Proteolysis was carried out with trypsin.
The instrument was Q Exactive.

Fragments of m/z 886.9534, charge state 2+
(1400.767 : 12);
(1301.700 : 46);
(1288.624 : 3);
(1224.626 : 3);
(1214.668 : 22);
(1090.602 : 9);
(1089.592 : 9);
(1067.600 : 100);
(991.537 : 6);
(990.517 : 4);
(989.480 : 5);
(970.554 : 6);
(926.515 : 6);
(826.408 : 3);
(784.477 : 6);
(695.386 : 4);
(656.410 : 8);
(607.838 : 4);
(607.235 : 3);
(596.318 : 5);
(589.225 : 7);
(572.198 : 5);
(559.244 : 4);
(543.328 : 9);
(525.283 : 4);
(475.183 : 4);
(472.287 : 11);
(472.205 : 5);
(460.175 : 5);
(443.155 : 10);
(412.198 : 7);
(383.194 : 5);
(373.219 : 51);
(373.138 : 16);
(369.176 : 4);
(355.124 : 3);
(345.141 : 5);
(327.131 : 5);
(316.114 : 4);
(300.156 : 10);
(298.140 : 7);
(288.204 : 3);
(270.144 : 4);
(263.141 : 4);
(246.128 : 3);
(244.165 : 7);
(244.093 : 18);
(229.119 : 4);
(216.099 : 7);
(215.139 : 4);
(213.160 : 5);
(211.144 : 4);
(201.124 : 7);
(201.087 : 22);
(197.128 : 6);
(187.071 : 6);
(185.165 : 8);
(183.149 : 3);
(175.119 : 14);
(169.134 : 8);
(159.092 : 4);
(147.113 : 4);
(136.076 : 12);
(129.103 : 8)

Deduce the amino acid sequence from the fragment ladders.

The 2+ precursor ion, m/z 886.9534, has neutral mass 1771.892 Da.

With water plus a proton (19.018) as the starting point, the y ladder from the C-terminus reads:
y1 175.119: +156.101 = R
y3 373.219: +198.100 = perhaps P + T (order unknown)
y4 472.287: +99.068 = V
y5 543.328: +71.041 = A
y6 656.410: +113.082 = L/I
y7 784.477: +128.067 = Q
y8 970.554: +186.077 = W
y9 1067.600: +97.046 = P
y10 1214.668: +147.068 = F
y11 1301.700: +87.032 = S
y12 1400.767: +99.067 = V
The gap from the last y ion to the whole peptide (MH+) is 372.13, which corresponds to residues left unassigned

b ladder from the N-terminus, baseline proton = 1.007:
b ion 244.093: +243.086 = perhaps D + Q, or E + N, or G + W (order unknown)
b ion 373.138: +129.045 = E
b ion 472.205: +99.067 = V

The steps fix {243.086}EVSFPWQLAV{198.100}R, where a mass stands for residues that they leave open. Read L as L or I.

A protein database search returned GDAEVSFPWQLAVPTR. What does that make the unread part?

243.086: GDA, 243.086 by calculation
198.100: PT, 198.100 by calculation
Calculated mass 1771.889 Da; observed 1771.892 Da.

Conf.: 0.99
Assignments: 159.092 is imm W | 169.134 is internal-VP-CO | 175.119 is y1 | 187.071 is internal-DA | 197.128 is internal-VP | 201.087 is internal-AE | 201.124 is internal-EV-CO | 216.099 is a3 | 229.119 is internal-EV | 244.093 is b3 | 300.156 is internal-AEV | 316.114 is internal-DAE | 345.141 is a4 | 355.124 is b4-H2O | 373.138 is b4 | 373.219 is y3 | 412.198 is internal-PWQ | 472.205 is b5 | 472.287 is y4 | 525.283 is internal-PWQL | 543.328 is y5 | 596.318 is internal-PWQLA | 607.838 is y10++ | 656.410 is y6 | 695.386 is internal-PWQLAV | 784.477 is y7 | 970.554 is y8 | 1067.600 is y9 | 1214.668 is y10 | 1301.700 is y11 | 1400.767 is y12